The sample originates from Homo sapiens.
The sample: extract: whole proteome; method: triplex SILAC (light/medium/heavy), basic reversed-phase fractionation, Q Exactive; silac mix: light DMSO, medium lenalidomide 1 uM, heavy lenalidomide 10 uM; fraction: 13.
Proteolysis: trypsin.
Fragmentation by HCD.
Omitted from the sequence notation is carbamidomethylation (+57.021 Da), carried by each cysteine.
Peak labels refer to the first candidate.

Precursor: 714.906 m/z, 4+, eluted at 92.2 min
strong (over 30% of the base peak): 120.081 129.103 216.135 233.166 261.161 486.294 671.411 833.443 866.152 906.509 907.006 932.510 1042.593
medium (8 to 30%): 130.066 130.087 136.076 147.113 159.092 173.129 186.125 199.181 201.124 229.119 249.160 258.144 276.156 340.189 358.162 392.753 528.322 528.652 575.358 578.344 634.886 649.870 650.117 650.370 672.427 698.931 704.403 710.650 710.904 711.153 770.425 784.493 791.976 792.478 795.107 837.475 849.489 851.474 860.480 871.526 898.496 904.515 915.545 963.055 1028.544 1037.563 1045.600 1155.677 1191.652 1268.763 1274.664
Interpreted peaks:
m/z 233.166: a2
m/z 671.411: y6
m/z 129.103: y1-H2O
m/z 120.081: imm. F
m/z 486.294: y4
m/z 932.510: b8
m/z 833.443: b7
m/z 216.135: internal-SK
m/z 907.006: y16 2+ iso1
m/z 1042.593: y10
m/z 906.509: y16 2+
m/z 261.161: b2
m/z 866.152: y23 3+
m/z 159.092: imm. W
m/z 710.904: precursor-NH3 4+ iso1
m/z 147.113: y1
m/z 650.117: y23 4+ iso1
m/z 634.886: y12 2+
m/z 711.153: precursor-NH3 4+ iso2
m/z 784.493: y7
m/z 963.055: y17 2+
m/z 130.087: y1-NH3
m/z 650.370: y23 4+ iso2
m/z 792.478: y14 2+ iso1
m/z 1045.600: b9
m/z 698.931: y13 2+
m/z 849.489: y15 2+
m/z 791.976: y14 2+
m/z 575.358: b5
m/z 201.124: internal-IS
m/z 871.526: y8
m/z 1274.664: b11
m/z 1028.544: b18-NH3 2+
m/z 186.125: internal-GK
m/z 710.650: precursor-NH3 4+
m/z 704.403: b6
m/z 528.652: y14 3+ iso1
m/z 578.344: y11 2+
m/z 649.870: y23 4+
m/z 851.474: b14 2+
m/z 528.322: y14 3+
m/z 276.156: y2
m/z 229.119: internal-VE
m/z 1155.677: y11
m/z 904.515: a8
m/z 258.144: y2-H2O
m/z 1268.763: y12
m/z 173.129: internal-IS-CO
m/z 358.162: internal-VEE
m/z 340.189: internal-PLE
m/z 392.753: y7 2+
m/z 130.066: y2-NH3 2+
Leading candidate: FISKVEEVLNDWKLIGNSLGKPLEK (99%)
Modifications: none
Chemical formula: C132H214N32O38
Matched intensity: 89%
Cleavages seen: 18 of 24
Species: Homo sapiens
Stretches of unproven order: F1-I2, S3-V5, G16-N17, G20-K21, P22-L23